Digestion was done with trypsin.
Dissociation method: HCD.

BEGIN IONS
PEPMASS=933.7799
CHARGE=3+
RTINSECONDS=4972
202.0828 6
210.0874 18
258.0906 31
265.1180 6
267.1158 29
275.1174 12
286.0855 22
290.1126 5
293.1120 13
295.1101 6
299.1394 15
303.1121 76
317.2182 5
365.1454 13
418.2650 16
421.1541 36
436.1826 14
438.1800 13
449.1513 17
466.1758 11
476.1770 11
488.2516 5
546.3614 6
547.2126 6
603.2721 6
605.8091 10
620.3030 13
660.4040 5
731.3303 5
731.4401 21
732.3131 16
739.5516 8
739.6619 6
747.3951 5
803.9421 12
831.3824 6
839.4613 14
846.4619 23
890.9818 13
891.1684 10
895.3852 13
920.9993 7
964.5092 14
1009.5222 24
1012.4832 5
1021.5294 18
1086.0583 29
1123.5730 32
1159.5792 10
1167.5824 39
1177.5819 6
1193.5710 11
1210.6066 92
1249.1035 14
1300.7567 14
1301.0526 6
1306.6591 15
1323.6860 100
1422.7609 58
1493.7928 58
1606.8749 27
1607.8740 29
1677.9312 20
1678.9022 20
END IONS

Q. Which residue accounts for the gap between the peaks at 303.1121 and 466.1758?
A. Gap: 163.0637 | Match: tyrosine (Y) | Residue mass: 163.0633

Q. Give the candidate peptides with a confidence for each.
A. GNMYYENSYALAVLSNYDANKTGLK [firm]

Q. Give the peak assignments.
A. 202.0828 [int NS], 265.1180 [int YE-CO], 267.1158 [int MY-CO], 275.1174 [a3], 286.0855 [b3-NH3], 293.1120 [int YE], 295.1101 [int MY], 303.1121 [b3], 317.2182 [y3], 365.1454 [int NSY], 418.2650 [y4], 436.1826 [int NSYA], 438.1800 [a4], 449.1513 [b4-NH3], 466.1758 [b4], 546.3614 [y5], 605.8091 [y11²⁺], 660.4040 [y6], 731.4401 [y7], 747.3951 [y14²⁺], 803.9421 [y15²⁺], 839.4613 [y16²⁺], 846.4619 [y8], 920.9993 [y17²⁺], 964.5092 [y18²⁺], 1009.5222 [y9], 1021.5294 [y19²⁺], 1086.0583 [y20²⁺], 1123.5730 [y10], 1167.5824 [y21²⁺], 1193.5710 [y11-NH3], 1210.6066 [y11], 1249.1035 [y22²⁺], 1306.6591 [y12-NH3], 1323.6860 [y12], 1422.7609 [y13], 1493.7928 [y14], 1606.8749 [y15], 1607.8740 [y15 isotope], 1677.9312 [y16]

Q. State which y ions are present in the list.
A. y3, y4, y5, y6, y7, y8, y9, y10, y11, y12, y13, y14, y15, y16, y17, y18, y19, y20, y21 and y22.